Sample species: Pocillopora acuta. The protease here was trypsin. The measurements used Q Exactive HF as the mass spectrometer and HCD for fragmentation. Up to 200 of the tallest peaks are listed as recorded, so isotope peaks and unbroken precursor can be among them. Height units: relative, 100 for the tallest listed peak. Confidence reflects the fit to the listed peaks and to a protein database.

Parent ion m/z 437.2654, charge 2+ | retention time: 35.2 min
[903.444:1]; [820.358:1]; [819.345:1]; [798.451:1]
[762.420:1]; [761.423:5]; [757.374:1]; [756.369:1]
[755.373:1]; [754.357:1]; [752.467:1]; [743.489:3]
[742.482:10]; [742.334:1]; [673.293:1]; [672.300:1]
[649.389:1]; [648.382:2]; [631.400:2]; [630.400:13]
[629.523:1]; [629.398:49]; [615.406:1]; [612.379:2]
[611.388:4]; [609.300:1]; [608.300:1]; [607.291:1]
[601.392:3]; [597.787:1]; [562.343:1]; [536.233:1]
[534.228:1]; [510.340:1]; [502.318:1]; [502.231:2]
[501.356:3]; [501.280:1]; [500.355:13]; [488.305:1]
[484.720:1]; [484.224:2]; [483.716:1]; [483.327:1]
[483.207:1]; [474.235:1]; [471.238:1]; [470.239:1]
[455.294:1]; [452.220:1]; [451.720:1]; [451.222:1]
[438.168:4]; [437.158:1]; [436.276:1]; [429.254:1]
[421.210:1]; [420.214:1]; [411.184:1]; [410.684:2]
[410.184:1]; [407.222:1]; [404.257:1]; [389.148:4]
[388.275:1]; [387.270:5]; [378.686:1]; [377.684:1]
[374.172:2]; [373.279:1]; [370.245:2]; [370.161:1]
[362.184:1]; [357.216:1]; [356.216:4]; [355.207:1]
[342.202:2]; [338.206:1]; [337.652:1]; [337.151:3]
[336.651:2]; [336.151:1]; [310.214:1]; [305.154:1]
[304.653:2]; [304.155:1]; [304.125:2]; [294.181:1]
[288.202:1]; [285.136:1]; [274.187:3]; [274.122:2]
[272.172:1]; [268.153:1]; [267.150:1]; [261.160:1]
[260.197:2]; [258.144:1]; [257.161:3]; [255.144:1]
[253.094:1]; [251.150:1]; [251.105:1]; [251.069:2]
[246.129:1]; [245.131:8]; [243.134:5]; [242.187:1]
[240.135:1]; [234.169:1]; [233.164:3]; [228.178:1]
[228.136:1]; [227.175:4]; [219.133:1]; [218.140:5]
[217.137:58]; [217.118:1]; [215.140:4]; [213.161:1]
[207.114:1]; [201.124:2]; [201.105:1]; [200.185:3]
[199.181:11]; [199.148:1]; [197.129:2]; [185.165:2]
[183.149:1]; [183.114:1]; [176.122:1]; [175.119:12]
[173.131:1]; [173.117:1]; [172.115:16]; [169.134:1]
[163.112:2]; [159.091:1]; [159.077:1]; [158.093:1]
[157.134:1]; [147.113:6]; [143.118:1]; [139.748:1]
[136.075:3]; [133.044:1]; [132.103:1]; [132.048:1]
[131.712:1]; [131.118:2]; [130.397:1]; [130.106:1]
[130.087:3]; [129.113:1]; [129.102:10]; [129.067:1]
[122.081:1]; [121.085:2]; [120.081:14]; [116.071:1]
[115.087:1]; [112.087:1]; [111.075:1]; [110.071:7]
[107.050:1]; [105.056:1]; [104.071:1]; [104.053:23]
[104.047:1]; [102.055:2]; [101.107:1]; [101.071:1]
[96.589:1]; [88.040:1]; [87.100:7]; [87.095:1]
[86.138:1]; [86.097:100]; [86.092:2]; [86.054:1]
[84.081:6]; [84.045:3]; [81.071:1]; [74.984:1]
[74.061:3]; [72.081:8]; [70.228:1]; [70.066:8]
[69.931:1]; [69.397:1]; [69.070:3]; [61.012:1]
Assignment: MIELLVR [0.99]
Elemental formula: C39H72N10O10S
Matched intensity: 63%
Cleavages seen: 6 of 6
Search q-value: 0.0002
Assigned peaks: y1 at 175.119, y2 at 274.187, y3 at 387.270, y4 at 500.355, y5 at 629.398, y6 at 742.482, b2 at 245.131, b3 at 374.172, y1-NH3 at 158.093, y2-NH3 at 257.161, y3-NH3 at 370.245, y4-NH3 at 483.327, y5-H2O at 611.388, a2 at 217.137, int. LV-CO at 185.165, int. LL-CO at 199.181, int. LV at 213.161, int. IE-CO at 215.140, int. LL at 227.175, int. IE at 243.134, int. IEL-H2O at 338.206, int. IEL at 356.216, imm V at 72.081, imm E-H2O at 84.045, imm L/I at 86.097, imm E at 102.055, imm M at 104.053, imm R-NH3 at 112.087, imm R at 129.113, imm L/I iso1 at 87.100, imm M iso1 at 105.056, y1 iso1 at 176.122, int. LL-CO iso1 at 200.185, a2 iso1 at 218.140, int. LL iso1 at 228.178, int. IEL iso1 at 357.216, y3 iso1 at 388.275, y4 iso1 at 501.356, y5 iso1 at 630.400, y5 iso2 at 631.400, y6 iso1 at 743.489